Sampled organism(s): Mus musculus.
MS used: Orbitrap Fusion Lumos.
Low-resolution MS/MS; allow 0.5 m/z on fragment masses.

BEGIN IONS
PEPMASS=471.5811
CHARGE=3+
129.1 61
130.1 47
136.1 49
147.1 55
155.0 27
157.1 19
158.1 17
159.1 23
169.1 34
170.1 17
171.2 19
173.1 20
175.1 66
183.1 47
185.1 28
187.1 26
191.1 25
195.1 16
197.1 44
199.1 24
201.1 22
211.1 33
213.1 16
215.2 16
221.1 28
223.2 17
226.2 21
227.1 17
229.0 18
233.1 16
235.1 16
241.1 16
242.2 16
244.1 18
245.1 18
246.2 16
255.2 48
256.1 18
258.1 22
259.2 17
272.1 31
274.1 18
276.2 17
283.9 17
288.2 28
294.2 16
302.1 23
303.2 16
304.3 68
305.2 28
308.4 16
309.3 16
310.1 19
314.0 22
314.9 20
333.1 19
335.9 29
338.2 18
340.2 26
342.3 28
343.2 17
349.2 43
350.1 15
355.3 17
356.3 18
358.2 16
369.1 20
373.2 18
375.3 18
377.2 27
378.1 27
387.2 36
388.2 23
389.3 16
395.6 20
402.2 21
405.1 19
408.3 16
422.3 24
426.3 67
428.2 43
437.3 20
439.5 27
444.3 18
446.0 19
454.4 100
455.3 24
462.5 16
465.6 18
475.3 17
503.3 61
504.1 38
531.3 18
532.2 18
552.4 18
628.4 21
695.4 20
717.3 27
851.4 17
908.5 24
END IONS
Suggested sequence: VPLPGPGS[Phospho]PEVKR (near certain, 99%)
PTMs: phosphorylation on S8
Chemical formula: C60H102N17O20P
Theoretical neutral mass: 1411.7225 Da
Mass error: -0.7 ppm
Matched intensity: 16%
Cleavages seen: 7 of 12
From protein: Caskin-1 (Caskin1, Q6P9K8)
Position in protein: 1252-1264
Organism: Mus musculus
Neutral mass: 1411.721 Da
Order taken from the database: V1-P2, P4-G5, P6-S8, V11-K12
Matched peaks: 169.1: a2; 175.1: y1; 197.1: b2; 349.2: y6-H3PO4++; 402.2: y3; 426.3: y8-H3PO4++ or y7++; 475.3: y8++; 503.3: y10-H3PO4++ or y9++; 531.3: y4; 552.4: y10++; 628.4: y5